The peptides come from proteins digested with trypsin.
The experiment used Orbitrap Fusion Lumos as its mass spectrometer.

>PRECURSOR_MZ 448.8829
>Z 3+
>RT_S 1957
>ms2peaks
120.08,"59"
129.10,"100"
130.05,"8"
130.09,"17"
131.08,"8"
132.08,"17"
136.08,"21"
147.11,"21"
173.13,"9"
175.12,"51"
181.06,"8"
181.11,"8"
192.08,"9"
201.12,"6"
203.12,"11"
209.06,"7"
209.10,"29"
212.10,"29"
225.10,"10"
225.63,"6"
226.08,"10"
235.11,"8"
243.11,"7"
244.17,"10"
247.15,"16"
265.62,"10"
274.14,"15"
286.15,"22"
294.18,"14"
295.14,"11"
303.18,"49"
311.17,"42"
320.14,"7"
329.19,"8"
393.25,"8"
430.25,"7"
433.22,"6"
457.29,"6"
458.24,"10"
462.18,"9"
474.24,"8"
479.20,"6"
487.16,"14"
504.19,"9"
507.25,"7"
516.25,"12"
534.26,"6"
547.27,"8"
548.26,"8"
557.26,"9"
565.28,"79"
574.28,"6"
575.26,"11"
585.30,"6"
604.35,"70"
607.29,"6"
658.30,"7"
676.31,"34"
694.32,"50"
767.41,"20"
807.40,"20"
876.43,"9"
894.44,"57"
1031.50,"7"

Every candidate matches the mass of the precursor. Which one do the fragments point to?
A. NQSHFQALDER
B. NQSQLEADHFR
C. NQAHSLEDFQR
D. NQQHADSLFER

NQAHSLEDFQR, labeled C.

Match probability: 99%
Labelled peaks: Imm-F = 120.08, int. SL-CO = 173.13, y1 = 175.12, int. AH-CO = 181.11, int. SL = 201.12, int. AH = 209.10, b2-H2O = 225.10, y3++ = 225.63, b2-NH3 = 226.08, b2 = 243.11, y4-H2O++ = 274.14, a3 = 286.15, y2 = 303.18, y3-NH3 = 433.22, y8-H2O++ = 507.25, y8++ = 516.25, y4-H2O = 547.27, y4 = 565.28, y10-NH3++ = 607.29, y5-H2O = 676.31, y5 = 694.32, y6 = 807.40, y7-H2O = 876.43, y7 = 894.44, y8 = 1031.50